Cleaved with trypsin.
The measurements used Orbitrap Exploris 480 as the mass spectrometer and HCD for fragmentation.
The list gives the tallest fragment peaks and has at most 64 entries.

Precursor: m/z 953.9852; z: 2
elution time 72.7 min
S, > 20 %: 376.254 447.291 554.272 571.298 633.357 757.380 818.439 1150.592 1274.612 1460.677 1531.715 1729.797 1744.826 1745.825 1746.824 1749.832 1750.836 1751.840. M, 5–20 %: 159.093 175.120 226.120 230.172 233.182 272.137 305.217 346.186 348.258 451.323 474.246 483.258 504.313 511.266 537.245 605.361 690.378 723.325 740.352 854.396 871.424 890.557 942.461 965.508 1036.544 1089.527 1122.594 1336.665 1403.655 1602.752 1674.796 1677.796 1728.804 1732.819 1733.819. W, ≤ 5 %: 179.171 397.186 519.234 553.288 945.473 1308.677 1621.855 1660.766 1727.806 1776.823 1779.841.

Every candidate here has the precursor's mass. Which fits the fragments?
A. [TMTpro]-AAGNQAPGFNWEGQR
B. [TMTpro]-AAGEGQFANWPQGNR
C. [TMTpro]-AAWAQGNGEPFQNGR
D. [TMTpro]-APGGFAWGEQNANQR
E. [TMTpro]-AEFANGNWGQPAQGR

B, i.e. [TMTpro]-AAGEGQFANWPQGNR. For the b and y ions, the match counts are 8 for A, 22 for B, 10 for C, 4 for D and 4 for E.

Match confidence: 99%
Peak assignments:
  159.093 Imm-W
  175.120 y1
  226.120 int(PQ)
  272.137 y2-NH3
  305.217 whole tag
  346.186 y3
  348.258 a1
  376.254 b1
  397.186 int(PQGN)
  447.291 b2
  474.246 y4
  504.313 b3
  554.272 y5-NH3
  571.298 y5
  605.361 a4
  633.357 b4
  690.378 b5
  740.352 y6-NH3
  757.380 y6
  818.439 b6
  854.396 y7-NH3
  871.424 y7
  942.461 y8
  945.473 precursor-NH3^2
  965.508 b7
  1036.544 b8
  1089.527 y9
  1122.594 a9
  1150.592 b9
  1274.612 y11
  1308.677 a10
  1336.665 b10
  1403.655 y12
  1460.677 y13
  1531.715 y14